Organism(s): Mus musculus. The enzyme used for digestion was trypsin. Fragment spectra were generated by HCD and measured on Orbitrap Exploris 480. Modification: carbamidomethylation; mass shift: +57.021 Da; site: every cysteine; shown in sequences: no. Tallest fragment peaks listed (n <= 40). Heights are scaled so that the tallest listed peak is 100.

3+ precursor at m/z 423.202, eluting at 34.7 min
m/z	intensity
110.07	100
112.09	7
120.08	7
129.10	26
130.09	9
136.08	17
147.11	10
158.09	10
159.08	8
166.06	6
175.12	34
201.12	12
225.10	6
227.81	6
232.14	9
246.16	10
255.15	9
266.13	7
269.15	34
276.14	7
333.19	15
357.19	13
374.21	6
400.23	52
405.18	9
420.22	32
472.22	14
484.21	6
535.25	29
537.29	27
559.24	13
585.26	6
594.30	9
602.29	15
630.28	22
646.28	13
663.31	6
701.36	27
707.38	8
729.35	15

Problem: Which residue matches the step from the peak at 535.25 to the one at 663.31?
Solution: That is a gap of 128.06, so it matches glutamine (Q) (residue mass 128.06).

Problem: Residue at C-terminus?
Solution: R, arginine.

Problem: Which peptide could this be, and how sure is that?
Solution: M[Oxidation]KELSQDSTGR
Confidence: high
Next best: none

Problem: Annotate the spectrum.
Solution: 175.12 (y1); 420.22 (y4); 535.25 (y5); 333.19 (y3); 646.28 (y6-NH3); 158.09 (y1-NH3); 405.18 (b3); 232.14 (y2); 276.14 (b2); 112.09 (imm(R-NH3)); 663.31 (y6)
Probable co-eluting peptide: READSAVHGAPR, 3+, precursor 422.55. Ions: 357.19 (b3); 400.23 (y4); 472.22 (b4); 537.29 (y5); 559.24 (b5); 630.28 (b6); 729.35 (b7)